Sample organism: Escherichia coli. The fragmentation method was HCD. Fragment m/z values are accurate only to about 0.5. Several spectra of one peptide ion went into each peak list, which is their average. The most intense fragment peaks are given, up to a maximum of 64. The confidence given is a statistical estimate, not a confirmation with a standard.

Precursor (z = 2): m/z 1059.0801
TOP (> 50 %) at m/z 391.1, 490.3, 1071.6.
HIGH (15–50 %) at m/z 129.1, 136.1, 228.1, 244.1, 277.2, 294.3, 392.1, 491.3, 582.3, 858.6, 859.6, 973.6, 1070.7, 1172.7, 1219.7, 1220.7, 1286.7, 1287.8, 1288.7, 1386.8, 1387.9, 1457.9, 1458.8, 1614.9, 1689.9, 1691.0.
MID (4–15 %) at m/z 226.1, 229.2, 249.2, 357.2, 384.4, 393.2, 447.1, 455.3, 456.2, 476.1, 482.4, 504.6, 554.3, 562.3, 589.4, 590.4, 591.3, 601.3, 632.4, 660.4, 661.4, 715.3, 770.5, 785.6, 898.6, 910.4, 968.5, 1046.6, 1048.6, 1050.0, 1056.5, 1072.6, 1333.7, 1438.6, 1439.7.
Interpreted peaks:
mz,ion
294.3,y2+
490.3,y4+
589.4,y5+
858.6,y8+
973.6,y9+
1070.7,y10+
1286.7,y12+
277.2,b2+
562.3,b5+
129.1,y1-H2O+
715.3,b7-NH3+
249.2,a2+
1050.0,prec-H2O++
859.6,y8+ iso1
1287.8,y12+ iso1
Proposed peptide: YIN(deam)IGVAVDTPN(deam)GLVVPVFK
Confidence: confident
Lower-ranked matches: none close
Mods: deamidation on N3 and deamidation on N12; Monoisotopic mass: 2116.1456 Da; Matched intensity: 29%; Bond coverage: 9 of 19; Species: Escherichia coli